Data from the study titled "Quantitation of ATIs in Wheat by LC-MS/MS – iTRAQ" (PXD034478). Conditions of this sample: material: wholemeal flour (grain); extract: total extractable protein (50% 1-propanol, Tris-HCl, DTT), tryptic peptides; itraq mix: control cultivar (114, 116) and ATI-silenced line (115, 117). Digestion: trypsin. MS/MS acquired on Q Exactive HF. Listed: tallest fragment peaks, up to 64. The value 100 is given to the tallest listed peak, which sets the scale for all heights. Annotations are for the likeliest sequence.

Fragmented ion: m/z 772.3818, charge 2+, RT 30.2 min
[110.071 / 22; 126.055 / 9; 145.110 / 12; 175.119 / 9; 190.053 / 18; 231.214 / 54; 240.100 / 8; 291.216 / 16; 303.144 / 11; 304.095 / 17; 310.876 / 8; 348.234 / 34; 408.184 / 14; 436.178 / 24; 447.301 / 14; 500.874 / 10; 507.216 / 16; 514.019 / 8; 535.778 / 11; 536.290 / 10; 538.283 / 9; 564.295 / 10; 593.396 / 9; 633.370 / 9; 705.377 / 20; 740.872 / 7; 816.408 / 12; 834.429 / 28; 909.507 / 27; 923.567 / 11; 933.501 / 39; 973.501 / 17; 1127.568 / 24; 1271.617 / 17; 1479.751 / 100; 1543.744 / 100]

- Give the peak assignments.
  291.216 y1+ +K[iTRAQ4plex]
348.234 y2+ +G
447.301 y3+ +V
705.377 y5+ +EE
834.429 y6+ +E
933.501 y7+ +V
535.778 y8++ +H
1127.568 y9+ +G
564.295 y9++
190.053 b1+ +[Acetyl]-M[Oxidation]
304.095 b2+ +N
816.408 y6-H2O+
1543.744 precursor+
110.071 H immonium
145.110 whole tag

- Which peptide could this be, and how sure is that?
  #1 [Acetyl]-M[Oxidation]NLGHVEEEVGK[iTRAQ4plex]	almost certain

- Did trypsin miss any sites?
  None present.

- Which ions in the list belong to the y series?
  y1, y2, y3, y5, y6, y7, y8 and y9.

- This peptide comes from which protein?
  Costars family protein (TRITD_4Av1G198460, A0A9R0SIV5, Triticum turgidum), residues 1 to 12; number of other genes with the same peptide: 1.